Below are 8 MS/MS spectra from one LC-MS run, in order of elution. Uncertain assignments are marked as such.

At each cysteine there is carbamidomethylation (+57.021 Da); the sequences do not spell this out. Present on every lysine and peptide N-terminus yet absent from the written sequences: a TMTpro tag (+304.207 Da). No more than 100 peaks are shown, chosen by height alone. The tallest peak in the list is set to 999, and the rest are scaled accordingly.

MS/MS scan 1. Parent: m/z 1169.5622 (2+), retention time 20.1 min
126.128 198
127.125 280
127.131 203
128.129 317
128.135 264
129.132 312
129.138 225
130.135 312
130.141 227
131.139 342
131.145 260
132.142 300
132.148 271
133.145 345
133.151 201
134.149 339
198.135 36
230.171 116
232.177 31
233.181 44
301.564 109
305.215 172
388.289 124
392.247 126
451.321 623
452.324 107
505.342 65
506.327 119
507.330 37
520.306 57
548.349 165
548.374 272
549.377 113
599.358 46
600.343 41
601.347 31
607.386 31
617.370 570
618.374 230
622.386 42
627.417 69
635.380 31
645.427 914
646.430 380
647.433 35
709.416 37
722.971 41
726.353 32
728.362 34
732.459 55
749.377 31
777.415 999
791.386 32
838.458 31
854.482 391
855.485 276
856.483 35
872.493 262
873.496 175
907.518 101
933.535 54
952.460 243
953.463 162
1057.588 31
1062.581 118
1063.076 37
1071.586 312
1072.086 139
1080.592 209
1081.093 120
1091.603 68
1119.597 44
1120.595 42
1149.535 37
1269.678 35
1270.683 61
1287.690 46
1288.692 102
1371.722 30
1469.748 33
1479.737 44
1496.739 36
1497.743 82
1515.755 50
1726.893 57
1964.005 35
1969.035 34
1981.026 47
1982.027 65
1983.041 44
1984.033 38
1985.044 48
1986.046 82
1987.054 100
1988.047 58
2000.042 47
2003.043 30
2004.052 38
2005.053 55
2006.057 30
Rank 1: SQSS(ph)DTEQPSPTSGGGK [toss-up]; SQSSDT(ph)EQPSPTSGGGK [long shot]
Species: Mus musculus
Precursor neutral mass: 2337.110 Da
Assigned peaks (first sequence):
126.128 reporter ion
127.125 reporter ion
127.131 reporter ion
128.129 reporter ion
128.135 reporter ion
129.132 reporter ion
129.138 reporter ion
130.135 reporter ion
130.141 reporter ion
131.139 reporter ion
131.145 reporter ion
132.142 reporter ion
132.148 reporter ion
133.145 reporter ion
133.151 reporter ion
134.149 reporter ion
305.215 intact tag
392.247 b1
451.321 y1
452.324 y1 isotope
520.306 b2
622.386 y4
709.416 y5
791.386 b5-H3PO4
907.518 y7
1091.603 y9
1149.535 b8-H3PO4

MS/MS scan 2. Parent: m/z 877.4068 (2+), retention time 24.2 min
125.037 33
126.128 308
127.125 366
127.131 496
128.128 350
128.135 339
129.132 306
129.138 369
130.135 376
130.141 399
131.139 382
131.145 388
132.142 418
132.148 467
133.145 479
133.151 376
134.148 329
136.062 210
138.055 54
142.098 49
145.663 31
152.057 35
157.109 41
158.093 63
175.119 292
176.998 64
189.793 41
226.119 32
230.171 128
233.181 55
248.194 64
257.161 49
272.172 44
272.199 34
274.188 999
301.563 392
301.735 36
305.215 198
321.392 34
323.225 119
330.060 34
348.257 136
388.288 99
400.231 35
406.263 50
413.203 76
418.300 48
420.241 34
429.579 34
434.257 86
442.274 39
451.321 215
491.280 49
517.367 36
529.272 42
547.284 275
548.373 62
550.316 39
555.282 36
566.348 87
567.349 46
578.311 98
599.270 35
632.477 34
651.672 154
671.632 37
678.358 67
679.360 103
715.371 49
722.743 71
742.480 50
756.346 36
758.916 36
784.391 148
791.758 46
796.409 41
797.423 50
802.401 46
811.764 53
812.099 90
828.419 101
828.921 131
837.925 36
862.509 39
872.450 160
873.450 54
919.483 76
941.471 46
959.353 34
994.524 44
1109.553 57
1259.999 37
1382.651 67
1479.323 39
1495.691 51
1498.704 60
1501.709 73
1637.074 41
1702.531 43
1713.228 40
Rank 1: EGSHS(ph)PLDSADVR [near certain]
Share of listed intensity explained: 71%
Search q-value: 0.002
Species: Mus musculus
Precursor neutral mass: 1752.799 Da
Stretches of unproven order: P6-D8, S9-D11
Assigned peaks:
126.128 reporter ion
127.125 reporter ion
127.131 reporter ion
128.128 reporter ion
128.135 reporter ion
129.132 reporter ion
129.138 reporter ion
130.135 reporter ion
130.141 reporter ion
131.139 reporter ion
131.145 reporter ion
132.142 reporter ion
132.148 reporter ion
133.145 reporter ion
133.151 reporter ion
134.148 reporter ion
157.109 y1-H2O
158.093 y1-NH3
175.119 y1
257.161 y2-NH3
274.188 y2
305.215 intact tag
406.263 a1
413.203 internal PLDS
434.257 b1
491.280 b2
529.272 y5-H2O
547.284 y5
550.316 a3
555.282 b8-H3PO4++
578.311 b3
599.270 internal PLDSAD
715.371 b4
784.391 b5-H3PO4
828.419 precursor-H3PO4++
828.921 precursor-H3PO4++ isotope
872.450 y8
873.450 y8 isotope
941.471 y9-H3PO4
994.524 b7-H3PO4
1109.553 b8-H3PO4
1382.651 b11-H3PO4

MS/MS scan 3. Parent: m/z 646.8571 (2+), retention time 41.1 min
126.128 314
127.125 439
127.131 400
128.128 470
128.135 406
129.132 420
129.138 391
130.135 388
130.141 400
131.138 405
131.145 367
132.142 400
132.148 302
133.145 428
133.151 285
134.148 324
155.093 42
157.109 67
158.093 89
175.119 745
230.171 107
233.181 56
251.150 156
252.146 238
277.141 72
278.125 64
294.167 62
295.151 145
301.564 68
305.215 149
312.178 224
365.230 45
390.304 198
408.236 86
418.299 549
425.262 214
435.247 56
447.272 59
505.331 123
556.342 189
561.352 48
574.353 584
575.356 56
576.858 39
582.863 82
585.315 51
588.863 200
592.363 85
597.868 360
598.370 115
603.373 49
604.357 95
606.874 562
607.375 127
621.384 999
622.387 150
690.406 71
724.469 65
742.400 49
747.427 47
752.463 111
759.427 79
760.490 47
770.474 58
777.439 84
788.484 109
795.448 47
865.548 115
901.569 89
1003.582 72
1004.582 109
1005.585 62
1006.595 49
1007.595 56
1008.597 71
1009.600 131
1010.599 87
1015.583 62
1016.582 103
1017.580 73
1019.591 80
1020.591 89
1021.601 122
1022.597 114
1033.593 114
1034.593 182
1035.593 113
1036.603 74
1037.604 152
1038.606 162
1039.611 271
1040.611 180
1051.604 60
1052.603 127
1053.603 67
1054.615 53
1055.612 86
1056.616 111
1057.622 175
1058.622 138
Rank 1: LSS(ph)PVLHR [near certain]
Share of listed intensity explained: 65%
Species: Mus musculus
Precursor neutral mass: 1291.700 Da
Stretches of unproven order: P4-V5
Assigned peaks:
126.128 reporter ion
127.125 reporter ion
127.131 reporter ion
128.128 reporter ion
128.135 reporter ion
129.132 reporter ion
129.138 reporter ion
130.135 reporter ion
130.141 reporter ion
131.138 reporter ion
131.145 reporter ion
132.142 reporter ion
132.148 reporter ion
133.145 reporter ion
133.151 reporter ion
134.148 reporter ion
157.109 y1-H2O
158.093 y1-NH3
175.119 y1
251.150 internal LH
294.167 y2-H2O
295.151 y2-NH3
305.215 intact tag
312.178 y2
390.304 a1
408.236 y3-NH3
418.299 b1
425.262 y3
447.272 internal PVLH
505.331 b2
574.353 b3-H3PO4
575.356 b3-H3PO4 isotope
597.868 precursor-H3PO4++
598.370 precursor-H3PO4++ isotope
604.357 y5-NH3
621.384 y5
622.387 y5 isotope
690.406 y6-H3PO4
770.474 b5-H3PO4
777.439 y7-H3PO4

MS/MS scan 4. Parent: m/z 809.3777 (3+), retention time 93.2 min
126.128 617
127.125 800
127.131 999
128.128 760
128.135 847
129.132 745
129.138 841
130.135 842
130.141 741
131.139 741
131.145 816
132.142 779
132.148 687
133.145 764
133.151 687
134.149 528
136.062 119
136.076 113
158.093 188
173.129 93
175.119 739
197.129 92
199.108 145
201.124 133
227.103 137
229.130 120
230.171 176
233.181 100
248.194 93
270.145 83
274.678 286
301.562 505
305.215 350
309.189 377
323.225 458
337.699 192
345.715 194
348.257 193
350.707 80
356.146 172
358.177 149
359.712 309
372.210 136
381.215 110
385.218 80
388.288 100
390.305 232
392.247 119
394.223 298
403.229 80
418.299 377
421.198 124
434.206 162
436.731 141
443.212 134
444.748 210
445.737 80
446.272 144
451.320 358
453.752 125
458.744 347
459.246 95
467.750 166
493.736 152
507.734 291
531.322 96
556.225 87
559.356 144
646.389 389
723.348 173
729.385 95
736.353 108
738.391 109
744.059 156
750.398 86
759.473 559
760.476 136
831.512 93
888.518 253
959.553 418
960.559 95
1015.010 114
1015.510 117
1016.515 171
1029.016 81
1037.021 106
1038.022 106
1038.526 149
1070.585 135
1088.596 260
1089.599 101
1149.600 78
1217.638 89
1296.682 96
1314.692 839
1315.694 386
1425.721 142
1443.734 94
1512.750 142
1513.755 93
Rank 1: SRS(ph)TS(ph)EPEEAELSLSLAR [very likely]
Share of listed intensity explained: 73%
Species: Mus musculus
Precursor neutral mass: 2425.111 Da
Stretches of unproven order: T4-S5, S15-A17
Assigned peaks:
126.128 reporter ion
127.125 reporter ion
127.131 reporter ion
128.128 reporter ion
128.135 reporter ion
129.132 reporter ion
129.138 reporter ion
130.135 reporter ion
130.141 reporter ion
131.139 reporter ion
131.145 reporter ion
132.142 reporter ion
132.148 reporter ion
133.145 reporter ion
133.151 reporter ion
134.149 reporter ion
158.093 y1-NH3
173.129 internal LS-CO
175.119 y1
199.108 internal EP-CO
201.124 internal LS
227.103 internal EP
229.130 y2-NH3
274.678 b2++
305.215 intact tag
309.189 b3-H3PO4++
356.146 internal EPE
358.177 b3++
359.712 b4-H3PO4++
392.247 b1
443.212 b5-H3PO4++
446.272 y4
507.734 b6-H3PO4++
531.322 b2-NH3
556.225 internal PEEAE
559.356 y5
646.389 y6
759.473 y7
760.476 y7 isotope
888.518 y8
959.553 y9
960.559 y9 isotope
1070.585 y10-H2O
1088.596 y10
1089.599 y10 isotope
1217.638 y11
1296.682 y12-H2O
1314.692 y12
1315.694 y12 isotope
1425.721 y13-H2O
1443.734 y13
1512.750 y14-H3PO4
1513.755 y14-H3PO4 isotope

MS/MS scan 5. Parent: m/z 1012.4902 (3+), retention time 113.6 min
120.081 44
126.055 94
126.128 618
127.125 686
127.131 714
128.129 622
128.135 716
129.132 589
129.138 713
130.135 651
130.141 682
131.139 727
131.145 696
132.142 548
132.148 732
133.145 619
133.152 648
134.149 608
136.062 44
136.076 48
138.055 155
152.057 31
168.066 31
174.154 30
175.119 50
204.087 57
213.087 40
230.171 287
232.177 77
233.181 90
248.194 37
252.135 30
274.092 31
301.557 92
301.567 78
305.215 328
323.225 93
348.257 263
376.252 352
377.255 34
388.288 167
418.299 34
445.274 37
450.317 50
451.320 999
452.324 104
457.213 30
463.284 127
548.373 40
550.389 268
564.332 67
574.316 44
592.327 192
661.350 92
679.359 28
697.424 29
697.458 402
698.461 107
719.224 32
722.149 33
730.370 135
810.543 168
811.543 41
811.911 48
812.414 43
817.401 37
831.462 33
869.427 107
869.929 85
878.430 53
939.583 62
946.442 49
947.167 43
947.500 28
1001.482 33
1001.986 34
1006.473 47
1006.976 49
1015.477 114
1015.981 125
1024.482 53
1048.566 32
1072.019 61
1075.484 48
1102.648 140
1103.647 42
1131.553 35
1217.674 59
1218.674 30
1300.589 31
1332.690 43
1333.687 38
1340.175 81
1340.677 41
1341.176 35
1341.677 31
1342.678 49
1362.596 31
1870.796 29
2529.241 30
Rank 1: ASESS(ph)S(ph)EEKDDYEIFVK [very likely]; ASES(ph)S(ph)SEEKDDYEIFVK [long shot]; ASES(ph)SS(ph)EEKDDYEIFVK [long shot]
Share of listed intensity explained: 81%
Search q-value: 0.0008
Species: Mus musculus
Precursor neutral mass: 3034.449 Da
Stretches of unproven order: S5-K9
Assigned peaks (first sequence):
120.081 imm F
126.128 reporter ion
127.125 reporter ion
127.131 reporter ion
128.129 reporter ion
128.135 reporter ion
129.132 reporter ion
129.138 reporter ion
130.135 reporter ion
130.141 reporter ion
131.139 reporter ion
131.145 reporter ion
132.142 reporter ion
132.148 reporter ion
133.145 reporter ion
133.152 reporter ion
134.149 reporter ion
136.076 imm Y
305.215 intact tag
348.257 a1
376.252 b1
377.255 b1 isotope
445.274 b2-H2O
451.320 y1
452.324 y1 isotope
463.284 b2
550.389 y2
564.332 a3
574.316 b3-H2O
592.327 b3
661.350 b4-H2O
679.359 b4
697.458 y3
698.461 y3 isotope
810.543 y4
811.543 y4 isotope
939.583 y5
1006.473 precursor-H2O+++
1102.648 y6
1103.647 y6 isotope
1217.674 y7
1218.674 y7 isotope
1332.690 y8
1333.687 y8 isotope

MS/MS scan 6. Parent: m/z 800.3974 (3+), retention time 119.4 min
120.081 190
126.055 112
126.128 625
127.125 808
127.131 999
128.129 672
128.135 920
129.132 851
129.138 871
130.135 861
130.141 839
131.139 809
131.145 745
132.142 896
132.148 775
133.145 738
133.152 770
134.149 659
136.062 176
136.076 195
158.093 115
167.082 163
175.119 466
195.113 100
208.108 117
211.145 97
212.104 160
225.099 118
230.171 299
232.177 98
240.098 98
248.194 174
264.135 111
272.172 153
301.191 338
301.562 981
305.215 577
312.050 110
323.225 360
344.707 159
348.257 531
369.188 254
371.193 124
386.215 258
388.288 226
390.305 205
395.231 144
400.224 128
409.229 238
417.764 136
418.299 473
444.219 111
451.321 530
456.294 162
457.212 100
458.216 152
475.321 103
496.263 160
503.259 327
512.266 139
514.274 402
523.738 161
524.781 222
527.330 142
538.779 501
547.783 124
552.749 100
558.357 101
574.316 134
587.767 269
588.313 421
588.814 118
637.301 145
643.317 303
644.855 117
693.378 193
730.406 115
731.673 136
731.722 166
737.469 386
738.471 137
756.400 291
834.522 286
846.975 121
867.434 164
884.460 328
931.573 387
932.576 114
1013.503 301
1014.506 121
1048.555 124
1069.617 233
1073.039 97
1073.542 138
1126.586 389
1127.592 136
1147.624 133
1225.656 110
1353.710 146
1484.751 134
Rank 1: RAS(ph)SEMGAVLEQLEQPNR [very likely]; RASS(ph)EMGAVLEQLEQPNR [long shot]
Share of listed intensity explained: 66%
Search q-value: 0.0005
Species: Mus musculus
Precursor neutral mass: 2398.170 Da
Stretches of unproven order: R1-E5, G7-A8, P16-N17
Assigned peaks (first sequence):
126.128 reporter ion
127.125 reporter ion
127.131 reporter ion
128.129 reporter ion
128.135 reporter ion
129.132 reporter ion
129.138 reporter ion
130.135 reporter ion
130.141 reporter ion
131.139 reporter ion
131.145 reporter ion
132.142 reporter ion
132.148 reporter ion
133.145 reporter ion
133.152 reporter ion
134.149 reporter ion
158.093 y1-NH3
175.119 y1
301.191 b3-H3PO4++
305.215 intact tag
344.707 b4-H3PO4++
369.188 y3-NH3
371.193 internal LEQ
386.215 y3
409.229 b5-H3PO4++
458.216 b5++
496.263 y4-H2O
503.259 b7-H3PO4++
514.274 y4
523.738 b6++
538.779 b8-H3PO4++
587.767 b8++
588.313 b9-H3PO4++
588.814 b9-H3PO4++ isotope
637.301 b9++
643.317 y5
644.855 b10-H3PO4++
756.400 y6
867.434 y7-NH3
884.460 y7
1013.503 y8
1014.506 y8 isotope
1126.586 y9
1127.592 y9 isotope
1225.656 y10
1353.710 y12
1484.751 y13

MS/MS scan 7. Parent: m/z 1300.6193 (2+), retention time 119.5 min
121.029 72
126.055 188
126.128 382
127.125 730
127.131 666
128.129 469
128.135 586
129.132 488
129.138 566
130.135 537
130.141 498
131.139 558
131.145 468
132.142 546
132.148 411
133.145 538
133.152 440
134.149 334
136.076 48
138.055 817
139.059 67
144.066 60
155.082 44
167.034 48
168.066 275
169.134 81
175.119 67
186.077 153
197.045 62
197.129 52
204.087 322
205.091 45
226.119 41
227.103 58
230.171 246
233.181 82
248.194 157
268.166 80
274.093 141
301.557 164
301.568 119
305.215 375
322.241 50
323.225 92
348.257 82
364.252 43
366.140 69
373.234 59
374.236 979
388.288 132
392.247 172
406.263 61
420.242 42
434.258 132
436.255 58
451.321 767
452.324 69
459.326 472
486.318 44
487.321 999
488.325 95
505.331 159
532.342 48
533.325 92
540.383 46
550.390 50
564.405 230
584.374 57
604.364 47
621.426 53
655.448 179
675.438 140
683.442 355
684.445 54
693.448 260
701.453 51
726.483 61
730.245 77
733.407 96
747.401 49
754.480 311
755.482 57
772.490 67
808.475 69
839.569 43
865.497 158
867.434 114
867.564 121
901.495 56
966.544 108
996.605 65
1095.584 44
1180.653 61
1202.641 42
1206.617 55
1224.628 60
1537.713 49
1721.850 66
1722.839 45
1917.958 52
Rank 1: S(ph)LPVALES(ph)DEETGDELK [near certain]
Share of listed intensity explained: 64%
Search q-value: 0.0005
Species: Mus musculus
Precursor neutral mass: 2599.224 Da
Stretches of unproven order: S1-D9
Assigned peaks:
126.128 reporter ion
127.125 reporter ion
127.131 reporter ion
128.129 reporter ion
128.135 reporter ion
129.132 reporter ion
129.138 reporter ion
130.135 reporter ion
130.141 reporter ion
131.139 reporter ion
131.145 reporter ion
132.142 reporter ion
132.148 reporter ion
133.145 reporter ion
133.152 reporter ion
134.149 reporter ion
268.166 internal PVA
305.215 intact tag
451.321 y1
452.324 y1 isotope
487.321 b2-H3PO4
488.325 b2-H3PO4 isotope
564.405 y2
584.374 b3-H3PO4
675.438 y3-H2O
683.442 b4-H3PO4
684.445 b4-H3PO4 isotope
693.448 y3
754.480 b5-H3PO4
755.482 b5-H3PO4 isotope
808.475 y4
865.497 y5
867.564 b6-H3PO4
966.544 y6
996.605 b7-H3PO4
1095.584 y7
1206.617 y8-H2O
1224.628 y8
1537.713 y11-H3PO4
1721.850 y13-H3PO4
1722.839 y13-H3PO4 isotope
1917.958 y15-H3PO4

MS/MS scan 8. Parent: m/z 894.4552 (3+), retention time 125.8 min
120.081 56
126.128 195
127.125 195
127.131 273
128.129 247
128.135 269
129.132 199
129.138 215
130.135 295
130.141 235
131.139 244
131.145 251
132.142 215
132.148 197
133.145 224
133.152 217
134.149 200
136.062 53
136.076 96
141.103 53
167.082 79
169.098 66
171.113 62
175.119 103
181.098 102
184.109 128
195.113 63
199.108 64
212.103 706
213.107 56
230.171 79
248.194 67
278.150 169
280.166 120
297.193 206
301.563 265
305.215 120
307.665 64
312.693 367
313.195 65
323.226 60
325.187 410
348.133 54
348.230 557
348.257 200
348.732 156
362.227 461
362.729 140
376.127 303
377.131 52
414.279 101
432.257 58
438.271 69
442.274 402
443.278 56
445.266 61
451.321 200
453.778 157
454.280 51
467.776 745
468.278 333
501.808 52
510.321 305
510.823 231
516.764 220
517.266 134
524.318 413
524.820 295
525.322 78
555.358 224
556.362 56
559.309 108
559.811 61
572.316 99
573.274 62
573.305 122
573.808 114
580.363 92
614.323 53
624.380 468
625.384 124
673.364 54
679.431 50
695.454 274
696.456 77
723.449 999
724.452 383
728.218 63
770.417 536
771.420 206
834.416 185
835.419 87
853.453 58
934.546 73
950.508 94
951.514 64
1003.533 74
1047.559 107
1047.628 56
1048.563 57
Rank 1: HLS(ph)VPNIIITPPT(ph)PTGM(ox)GLSR [very likely]
Share of listed intensity explained: 74%
Precursor neutral mass: 2680.344 Da
Stretches of unproven order: S3-N6, I8-T13, P14-M17, G18-S20
Assigned peaks:
126.128 reporter ion
127.125 reporter ion
127.131 reporter ion
128.129 reporter ion
128.135 reporter ion
129.132 reporter ion
129.138 reporter ion
130.135 reporter ion
130.141 reporter ion
131.139 reporter ion
131.145 reporter ion
132.142 reporter ion
132.148 reporter ion
133.145 reporter ion
133.152 reporter ion
134.149 reporter ion
171.113 internal GL
175.119 y1
181.098 internal TP-H2O
184.109 internal PN-CO
195.113 internal PP
199.108 internal TP
212.103 internal PN
213.107 internal PN isotope
305.215 intact tag
312.693 b3-H3PO4++
313.195 b3-H3PO4++ isotope
325.187 internal PNI
362.227 b4-H3PO4++
362.729 b4-H3PO4++ isotope
376.127 internal PPT(ph)
377.131 internal PPT(ph) isotope
414.279 a1
432.257 y4
438.271 internal PNII
442.274 b1
443.278 b1 isotope
467.776 b6-H3PO4++
468.278 b6-H3PO4++ isotope
516.764 b6++
517.266 b6++ isotope
524.318 b7-H3PO4++
524.820 b7-H3PO4++ isotope
525.322 b7-H3PO4++ 2nd isotope
555.358 b2
556.362 b2 isotope
572.316 y6-CH4SO
573.274 internal PTGM(ox)GL
573.305 b7++
573.808 b7++ isotope
624.380 b3-H3PO4
625.384 b3-H3PO4 isotope
673.364 y7-CH4SO
723.449 b4-H3PO4
724.452 b4-H3PO4 isotope
770.417 y8-CH4SO
771.420 y8-CH4SO isotope
834.416 y8
835.419 y8 isotope
934.546 b6-H3PO4
1047.628 b7-H3PO4

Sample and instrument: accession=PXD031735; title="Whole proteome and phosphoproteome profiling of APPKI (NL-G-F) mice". The sample material stems from Mus musculus. Proteolysis was carried out with trypsin. Tandem mass spectra were obtained on Q Exactive HF by means of HCD fragmentation.